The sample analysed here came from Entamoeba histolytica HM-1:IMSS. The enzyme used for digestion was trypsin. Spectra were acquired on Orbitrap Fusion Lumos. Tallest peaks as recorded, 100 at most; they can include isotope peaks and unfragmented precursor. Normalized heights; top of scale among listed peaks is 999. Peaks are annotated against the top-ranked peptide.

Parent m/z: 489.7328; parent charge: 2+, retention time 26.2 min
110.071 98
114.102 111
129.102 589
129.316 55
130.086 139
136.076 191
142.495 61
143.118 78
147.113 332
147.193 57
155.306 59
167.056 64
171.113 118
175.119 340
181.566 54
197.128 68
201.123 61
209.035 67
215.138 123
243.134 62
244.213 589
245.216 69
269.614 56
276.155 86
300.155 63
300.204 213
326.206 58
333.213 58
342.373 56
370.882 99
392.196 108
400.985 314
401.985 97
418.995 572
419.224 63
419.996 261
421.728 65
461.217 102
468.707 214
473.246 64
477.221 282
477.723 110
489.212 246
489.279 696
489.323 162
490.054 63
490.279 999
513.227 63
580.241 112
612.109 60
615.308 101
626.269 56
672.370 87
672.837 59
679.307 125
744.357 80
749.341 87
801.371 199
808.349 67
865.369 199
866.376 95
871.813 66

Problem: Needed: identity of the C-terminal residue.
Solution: R, that is, arginine.

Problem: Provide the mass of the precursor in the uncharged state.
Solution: Applying (m/z − 1.00728) × 2 yields 977.451 Da.

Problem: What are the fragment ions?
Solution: [(143.12, "a2"), (171.11, "b2"), (175.12, "y1"), (300.16, "b3"), (580.24, "y4"), (615.31, "y5-CH4SO"), (679.31, "y5"), (801.37, "y7-CH4SO"), (808.35, "y6"), (865.37, "y7"), (866.38, "y7 M+1")]

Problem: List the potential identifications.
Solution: IGEVEM(+15.99)ER
Confidence: 0.99

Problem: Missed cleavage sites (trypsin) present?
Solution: No, none.

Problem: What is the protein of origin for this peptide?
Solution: Midasin (EHI_153780, C4LSF8), residues 1658 to 1665.